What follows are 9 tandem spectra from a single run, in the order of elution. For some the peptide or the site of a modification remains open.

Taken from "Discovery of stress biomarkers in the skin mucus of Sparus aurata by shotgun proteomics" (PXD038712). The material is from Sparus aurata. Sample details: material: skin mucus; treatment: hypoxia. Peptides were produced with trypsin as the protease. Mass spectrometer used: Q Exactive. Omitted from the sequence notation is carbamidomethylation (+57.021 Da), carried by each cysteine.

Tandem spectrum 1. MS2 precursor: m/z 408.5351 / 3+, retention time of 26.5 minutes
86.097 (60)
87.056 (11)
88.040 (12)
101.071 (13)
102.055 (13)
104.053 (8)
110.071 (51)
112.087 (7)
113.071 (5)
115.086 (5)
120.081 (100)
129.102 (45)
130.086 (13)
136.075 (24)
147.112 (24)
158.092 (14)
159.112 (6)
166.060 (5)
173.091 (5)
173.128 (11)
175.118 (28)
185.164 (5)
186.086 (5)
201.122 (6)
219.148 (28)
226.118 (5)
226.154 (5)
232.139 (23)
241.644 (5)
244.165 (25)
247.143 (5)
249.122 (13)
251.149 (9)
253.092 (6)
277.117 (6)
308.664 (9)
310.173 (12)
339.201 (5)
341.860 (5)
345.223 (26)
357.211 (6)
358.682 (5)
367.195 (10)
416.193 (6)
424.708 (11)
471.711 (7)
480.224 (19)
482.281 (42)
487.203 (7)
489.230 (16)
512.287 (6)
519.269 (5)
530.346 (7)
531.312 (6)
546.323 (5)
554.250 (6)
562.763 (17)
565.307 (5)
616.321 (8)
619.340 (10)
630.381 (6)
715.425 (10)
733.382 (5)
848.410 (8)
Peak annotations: 86.097 = L/I immonium, 87.056 = N immonium, 88.040 = D immonium, 102.055 = E immonium, 110.071 = H immonium, 112.087 = R-NH3 immonium, 120.081 = F immonium, 158.092 = y1-NH3, 175.118 = y1, 219.148 = a2, 232.139 = y2, 241.644 = y4++, 247.143 = b2, 249.122 = FE-CO internal, 251.149 = HL internal, 277.117 = FE internal, 310.173 = y5++, 345.223 = y3, 358.682 = y6-NH3++, 367.195 = y6++, 416.193 = y7-NH3++, 424.708 = y7++, 480.224 = y8-H2O++, 482.281 = y4, 489.230 = y8++, 554.250 = y9-NH3++, 562.763 = y9++, 619.340 = y5, 733.382 = y6, 848.410 = y7
Likeliest peptide: VFEDNHHLGR 0.99

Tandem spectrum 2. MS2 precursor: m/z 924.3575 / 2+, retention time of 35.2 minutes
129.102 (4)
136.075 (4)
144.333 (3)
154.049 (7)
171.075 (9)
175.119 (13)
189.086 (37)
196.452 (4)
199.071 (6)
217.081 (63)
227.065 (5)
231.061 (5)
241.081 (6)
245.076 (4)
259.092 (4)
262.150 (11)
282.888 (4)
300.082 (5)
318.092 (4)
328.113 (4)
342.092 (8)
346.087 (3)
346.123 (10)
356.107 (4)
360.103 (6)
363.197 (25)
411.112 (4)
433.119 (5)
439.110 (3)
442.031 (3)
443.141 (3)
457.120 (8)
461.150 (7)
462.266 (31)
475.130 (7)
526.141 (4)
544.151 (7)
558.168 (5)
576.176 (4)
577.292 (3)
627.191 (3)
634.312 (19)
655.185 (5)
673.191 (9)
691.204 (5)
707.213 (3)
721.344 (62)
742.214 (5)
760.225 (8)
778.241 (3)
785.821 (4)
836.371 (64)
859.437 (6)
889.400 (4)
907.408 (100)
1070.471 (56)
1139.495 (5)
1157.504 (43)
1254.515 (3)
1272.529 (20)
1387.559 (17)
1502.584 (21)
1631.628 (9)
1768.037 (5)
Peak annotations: no ion series assigned
Likeliest peptide: no peptide assigned

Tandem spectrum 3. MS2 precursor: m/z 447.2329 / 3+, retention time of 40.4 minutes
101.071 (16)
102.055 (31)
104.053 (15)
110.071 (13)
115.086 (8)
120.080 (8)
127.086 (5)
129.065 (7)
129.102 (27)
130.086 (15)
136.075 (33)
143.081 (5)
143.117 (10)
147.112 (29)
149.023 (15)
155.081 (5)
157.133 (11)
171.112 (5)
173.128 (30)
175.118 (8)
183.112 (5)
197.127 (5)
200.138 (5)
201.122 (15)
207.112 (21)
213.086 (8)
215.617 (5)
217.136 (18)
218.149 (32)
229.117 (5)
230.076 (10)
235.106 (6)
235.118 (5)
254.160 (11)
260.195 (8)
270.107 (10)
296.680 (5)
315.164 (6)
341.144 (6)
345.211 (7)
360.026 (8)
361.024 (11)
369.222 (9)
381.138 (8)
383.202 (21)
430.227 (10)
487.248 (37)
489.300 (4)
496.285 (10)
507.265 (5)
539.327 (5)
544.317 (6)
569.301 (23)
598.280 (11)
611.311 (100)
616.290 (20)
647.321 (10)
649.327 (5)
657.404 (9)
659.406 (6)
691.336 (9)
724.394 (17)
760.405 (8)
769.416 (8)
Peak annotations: 102.055 = E immonium, 129.102 = y1-H2O, 130.086 = y1-NH3, 147.112 = y1, 200.138 = y2-H2O, 201.122 = y2-NH3, 215.617 = y4++, 218.149 = y2, 254.160 = b2, 270.107 = GPD internal, 315.164 = y3-H2O, 341.144 = GPDA internal, 383.202 = b3, 430.227 = y4, 487.248 = y5, 496.285 = b4, 598.280 = y6-H2O, 611.311 = b5, 616.290 = y6, 724.394 = b6
Likeliest peptide: RPEIDIEGPDAK 0.99

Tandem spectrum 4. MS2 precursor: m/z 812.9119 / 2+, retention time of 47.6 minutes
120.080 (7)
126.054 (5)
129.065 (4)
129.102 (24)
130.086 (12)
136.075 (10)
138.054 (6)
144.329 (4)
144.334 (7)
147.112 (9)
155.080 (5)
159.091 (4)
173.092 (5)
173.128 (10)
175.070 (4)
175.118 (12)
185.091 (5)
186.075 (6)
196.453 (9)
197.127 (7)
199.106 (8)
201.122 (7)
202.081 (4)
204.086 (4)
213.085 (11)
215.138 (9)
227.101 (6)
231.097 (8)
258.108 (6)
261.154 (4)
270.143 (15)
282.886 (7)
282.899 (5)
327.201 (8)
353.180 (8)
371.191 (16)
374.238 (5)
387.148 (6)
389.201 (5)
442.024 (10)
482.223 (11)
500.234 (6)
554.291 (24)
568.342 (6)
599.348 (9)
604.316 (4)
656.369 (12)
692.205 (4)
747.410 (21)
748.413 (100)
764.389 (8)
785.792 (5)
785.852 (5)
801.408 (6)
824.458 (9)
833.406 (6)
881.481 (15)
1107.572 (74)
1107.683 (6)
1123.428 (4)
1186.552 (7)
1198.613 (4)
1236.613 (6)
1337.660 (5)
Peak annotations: 129.102 = y1-H2O, 130.086 = y1-NH3, 147.112 = y1, 175.070 = b2, 270.143 = b3-H2O, 371.191 = b4-H2O, 389.201 = b4, 500.234 = b5-H2O, 554.291 = y11++, 599.348 = y5, 656.369 = y6, 824.458 = y8, 881.481 = y9, 1107.572 = y11, 1236.613 = y12, 1337.660 = y13
Likeliest peptide: SSITEPEGPAGPNIQK 0.99

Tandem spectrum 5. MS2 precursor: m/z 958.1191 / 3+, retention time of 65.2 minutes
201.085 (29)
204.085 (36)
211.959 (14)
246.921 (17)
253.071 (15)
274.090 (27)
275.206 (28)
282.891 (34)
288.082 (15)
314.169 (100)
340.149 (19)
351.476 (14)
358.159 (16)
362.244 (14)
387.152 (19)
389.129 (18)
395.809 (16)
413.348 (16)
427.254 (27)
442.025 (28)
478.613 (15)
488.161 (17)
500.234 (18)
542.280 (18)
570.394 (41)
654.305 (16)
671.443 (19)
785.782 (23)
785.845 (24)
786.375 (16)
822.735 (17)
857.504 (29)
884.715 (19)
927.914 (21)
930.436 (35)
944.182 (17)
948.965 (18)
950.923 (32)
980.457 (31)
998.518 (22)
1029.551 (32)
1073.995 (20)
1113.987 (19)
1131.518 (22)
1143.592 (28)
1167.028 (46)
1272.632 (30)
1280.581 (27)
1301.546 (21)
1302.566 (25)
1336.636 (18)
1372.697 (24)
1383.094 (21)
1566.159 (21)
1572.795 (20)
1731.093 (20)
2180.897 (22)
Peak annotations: no ion series assigned
Likeliest peptide: unidentified

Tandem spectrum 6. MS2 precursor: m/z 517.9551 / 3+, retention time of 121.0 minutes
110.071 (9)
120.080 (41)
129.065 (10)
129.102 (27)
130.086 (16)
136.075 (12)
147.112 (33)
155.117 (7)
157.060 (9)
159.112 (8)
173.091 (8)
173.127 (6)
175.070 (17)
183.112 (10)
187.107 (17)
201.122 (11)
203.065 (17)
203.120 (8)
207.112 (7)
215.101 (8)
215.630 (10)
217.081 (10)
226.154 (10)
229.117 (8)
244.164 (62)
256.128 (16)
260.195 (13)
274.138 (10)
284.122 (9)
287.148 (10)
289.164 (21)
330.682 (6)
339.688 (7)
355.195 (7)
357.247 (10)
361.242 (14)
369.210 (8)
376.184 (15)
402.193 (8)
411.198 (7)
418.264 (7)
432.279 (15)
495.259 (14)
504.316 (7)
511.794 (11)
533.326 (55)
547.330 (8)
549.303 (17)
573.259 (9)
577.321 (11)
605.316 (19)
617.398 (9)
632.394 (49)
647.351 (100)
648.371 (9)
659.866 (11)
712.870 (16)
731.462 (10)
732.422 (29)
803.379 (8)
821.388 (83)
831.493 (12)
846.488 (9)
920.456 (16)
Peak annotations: 120.080 = F immonium, 129.102 = y1-H2O, 130.086 = y1-NH3, 147.112 = y1, 256.128 = TAT-H2O internal, 260.195 = y2, 274.138 = TAT internal, 287.148 = b2-NH3, 361.242 = y3, 402.193 = b7-H2O++, 411.198 = b7++, 432.279 = y4, 533.326 = y5, 577.321 = a5, 605.316 = b5, 632.394 = y6, 731.462 = y7, 803.379 = b7-H2O, 821.388 = b7, 846.488 = y8, 920.456 = b8
Likeliest peptide: FRGPFTDVVTATLK 0.99

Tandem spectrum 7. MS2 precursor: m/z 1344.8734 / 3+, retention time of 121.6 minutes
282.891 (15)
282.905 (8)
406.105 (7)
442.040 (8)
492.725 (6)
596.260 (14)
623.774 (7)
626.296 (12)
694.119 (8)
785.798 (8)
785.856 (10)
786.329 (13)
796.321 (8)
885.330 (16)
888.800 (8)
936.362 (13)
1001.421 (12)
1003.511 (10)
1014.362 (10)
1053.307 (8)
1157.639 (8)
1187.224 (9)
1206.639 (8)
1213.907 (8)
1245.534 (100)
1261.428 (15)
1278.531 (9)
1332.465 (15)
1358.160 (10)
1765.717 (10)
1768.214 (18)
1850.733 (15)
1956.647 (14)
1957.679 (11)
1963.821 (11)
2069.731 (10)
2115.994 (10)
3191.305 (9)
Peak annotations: 596.260 = b5, 626.296 = y5, 786.329 = y6, 796.321 = y13++, 885.330 = b7, 1001.421 = y8, 1014.362 = b8, 1245.534 = y10, 1261.428 = b10, 1332.465 = b11, 1850.733 = y16, 1956.647 = b16, 1963.821 = y17, 2069.731 = b17
Likeliest peptide: HCNALCEESCACDEGYILSGDSCVPFSQCGCVYK 0.90

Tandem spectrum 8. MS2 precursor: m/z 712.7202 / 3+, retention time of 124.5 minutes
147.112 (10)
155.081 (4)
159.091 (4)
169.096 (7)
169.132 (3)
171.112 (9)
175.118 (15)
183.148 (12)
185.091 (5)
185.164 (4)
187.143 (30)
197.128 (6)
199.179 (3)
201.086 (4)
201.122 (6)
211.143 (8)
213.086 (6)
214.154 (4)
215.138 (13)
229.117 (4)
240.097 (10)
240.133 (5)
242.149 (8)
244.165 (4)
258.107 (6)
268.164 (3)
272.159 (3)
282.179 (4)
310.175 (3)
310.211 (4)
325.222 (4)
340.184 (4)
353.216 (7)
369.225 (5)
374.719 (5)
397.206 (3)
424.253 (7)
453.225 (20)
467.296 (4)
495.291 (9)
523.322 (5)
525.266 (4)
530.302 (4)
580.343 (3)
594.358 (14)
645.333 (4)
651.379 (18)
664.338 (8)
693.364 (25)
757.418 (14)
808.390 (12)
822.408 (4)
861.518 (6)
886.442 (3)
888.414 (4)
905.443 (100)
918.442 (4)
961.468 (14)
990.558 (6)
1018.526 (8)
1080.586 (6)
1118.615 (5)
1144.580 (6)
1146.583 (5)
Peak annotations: 155.081 = GP internal, 169.096 = b2, 171.112 = AV internal, 175.118 = y1, 183.148 = PI-CO internal, 185.091 = PD-CO internal, 211.143 = PI internal, 213.086 = PD internal, 214.154 = QL-CO internal, 240.097 = EQ-H2O internal, 240.133 = b3, 242.149 = QL internal, 258.107 = EQ internal, 268.164 = GPI internal, 282.179 = PAI internal, 325.222 = a4, 340.184 = PIE internal, 353.216 = b4, 397.206 = GPIE internal, 424.253 = b5, 453.225 = y7++, 467.296 = a6, 495.291 = b6, 523.322 = PAIAAV internal, 530.302 = y4, 594.358 = b7, 651.379 = b8, 693.364 = y5, 808.390 = y6, 861.518 = b10, 888.414 = y7-NH3, 905.443 = y7, 990.558 = b11, 1018.526 = y8, 1118.615 = b12, 1146.583 = y9
Likeliest peptide: APAIAAVGPIEQLPDYNQIR 0.99

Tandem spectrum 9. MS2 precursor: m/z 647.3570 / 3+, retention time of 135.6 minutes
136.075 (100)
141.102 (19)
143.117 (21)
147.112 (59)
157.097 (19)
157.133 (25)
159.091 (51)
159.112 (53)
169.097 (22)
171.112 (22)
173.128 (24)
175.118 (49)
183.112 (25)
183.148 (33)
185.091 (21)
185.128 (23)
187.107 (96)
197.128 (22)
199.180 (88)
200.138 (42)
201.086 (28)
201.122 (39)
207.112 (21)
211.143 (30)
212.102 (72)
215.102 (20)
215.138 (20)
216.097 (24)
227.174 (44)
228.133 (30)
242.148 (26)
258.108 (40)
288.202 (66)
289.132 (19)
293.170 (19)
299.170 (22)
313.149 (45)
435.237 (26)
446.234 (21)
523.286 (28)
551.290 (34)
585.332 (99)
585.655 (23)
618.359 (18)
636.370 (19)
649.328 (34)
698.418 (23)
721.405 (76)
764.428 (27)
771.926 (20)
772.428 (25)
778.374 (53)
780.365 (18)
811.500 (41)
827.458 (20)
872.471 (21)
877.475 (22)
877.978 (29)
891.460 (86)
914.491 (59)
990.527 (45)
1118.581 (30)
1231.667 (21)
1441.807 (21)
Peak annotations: 147.112 = y1, 159.112 = a2, 169.097 = b2-H2O, 187.107 = b2, 313.149 = PNT internal, 435.237 = y3, 446.234 = y7++, 523.286 = PNTPL internal, 636.370 = PNTPLL internal, 649.328 = y5, 721.405 = y12++, 771.926 = y13++, 772.428 = y13++ isotope, 778.374 = y6, 877.475 = y15++, 877.978 = y15++ isotope, 891.460 = y7, 990.527 = y8, 1118.581 = y9, 1231.667 = y10, 1441.807 = y12
Likeliest peptide: VSPNTPLLQVLEDVCKK 0.99